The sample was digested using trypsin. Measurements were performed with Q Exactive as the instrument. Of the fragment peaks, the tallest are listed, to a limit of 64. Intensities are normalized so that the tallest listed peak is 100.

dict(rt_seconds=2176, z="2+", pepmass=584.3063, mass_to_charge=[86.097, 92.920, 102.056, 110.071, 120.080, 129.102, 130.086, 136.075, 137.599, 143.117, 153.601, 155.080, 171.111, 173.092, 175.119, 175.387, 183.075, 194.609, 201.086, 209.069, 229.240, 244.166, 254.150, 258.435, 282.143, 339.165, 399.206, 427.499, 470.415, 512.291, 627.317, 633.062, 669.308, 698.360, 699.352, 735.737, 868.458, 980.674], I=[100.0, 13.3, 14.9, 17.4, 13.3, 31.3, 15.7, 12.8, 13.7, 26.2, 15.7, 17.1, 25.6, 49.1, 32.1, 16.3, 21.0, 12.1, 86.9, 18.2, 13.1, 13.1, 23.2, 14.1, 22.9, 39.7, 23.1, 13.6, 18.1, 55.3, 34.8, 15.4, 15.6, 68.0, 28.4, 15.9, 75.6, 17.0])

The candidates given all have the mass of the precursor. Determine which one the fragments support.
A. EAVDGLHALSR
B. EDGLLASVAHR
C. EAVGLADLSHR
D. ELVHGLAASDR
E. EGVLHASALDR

It is C, EAVGLADLSHR.

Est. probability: 99%
Identified fragments: 175.119 -> y1 +R, 399.206 -> y3 +SH, 512.291 -> y4 +L, 627.317 -> y5 +D, 698.360 -> y6 +A, 868.458 -> y8 +GL, 201.086 -> b2 +EA, 183.075 -> b2-H2O, 282.143 -> b3-H2O, 339.165 -> b4-H2O, 102.056 -> a1, 173.092 -> a2, 143.117 -> internal AV-CO, 171.111 -> internal AV, 86.097 -> imm. L/I, 110.071 -> imm. H